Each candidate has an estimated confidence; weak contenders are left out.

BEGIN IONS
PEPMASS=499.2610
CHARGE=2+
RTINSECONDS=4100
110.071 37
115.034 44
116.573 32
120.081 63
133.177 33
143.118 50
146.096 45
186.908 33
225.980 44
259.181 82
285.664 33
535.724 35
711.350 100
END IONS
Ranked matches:
#1 AKSLGHGDGR, 60%
Assignments:
711.350,y7
259.181,a3
110.071,H immonium

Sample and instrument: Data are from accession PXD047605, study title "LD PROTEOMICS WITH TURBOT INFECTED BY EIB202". The sample was obtained from Scophthalmus maximus. Proteins were cut into peptides with trypsin. Spectra from Q Exactive HF, fragmentation method HCD.